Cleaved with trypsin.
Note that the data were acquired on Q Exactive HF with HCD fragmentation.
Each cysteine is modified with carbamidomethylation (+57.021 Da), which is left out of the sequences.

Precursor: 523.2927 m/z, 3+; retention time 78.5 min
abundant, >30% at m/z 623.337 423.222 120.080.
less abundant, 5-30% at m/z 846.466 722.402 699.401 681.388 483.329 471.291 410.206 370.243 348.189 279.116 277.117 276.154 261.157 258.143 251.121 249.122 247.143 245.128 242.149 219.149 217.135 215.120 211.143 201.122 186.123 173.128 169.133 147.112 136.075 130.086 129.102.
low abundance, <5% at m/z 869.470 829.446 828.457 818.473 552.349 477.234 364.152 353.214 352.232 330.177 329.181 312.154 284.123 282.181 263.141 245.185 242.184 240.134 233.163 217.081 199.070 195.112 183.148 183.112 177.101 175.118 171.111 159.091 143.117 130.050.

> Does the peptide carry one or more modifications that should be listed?
The answer is no.

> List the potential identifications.
1) KLQLSEFVTVFEK, confident, 99%

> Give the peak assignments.
120.08 → immonium F
129.10 → y1-H2O
130.09 → y1-NH3
147.11 → y1
173.13 → internal-LS-CO
183.11 → internal-LS-H2O
199.07 → internal-SE-H2O
201.12 → internal-LS
217.08 → internal-SE
219.15 → internal-FV-CO
233.16 → b4-H2O++
242.15 → internal-LQ
242.18 → b2
247.14 → internal-FV
249.12 → internal-EF-CO
258.14 → y2-H2O
276.15 → y2
277.12 → internal-EF
329.18 → internal-QLS
330.18 → internal-FVT-H2O
348.19 → internal-FVT
352.23 → b3-H2O
353.21 → b3-NH3
370.24 → b3
423.22 → y3
477.23 → internal-LSEF
483.33 → b4
552.35 → b5-H2O
623.34 → y5
681.39 → b6-H2O
699.40 → b6
722.40 → y6
818.47 → a7
828.46 → b7-H2O
829.45 → b7-NH3
846.47 → b7
869.47 → y7

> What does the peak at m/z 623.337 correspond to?
m/z 623.337 is y5: the last 5 residues (TVFEK), charge 1+.

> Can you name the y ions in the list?
y1, y2, y3, y5, y6 and y7.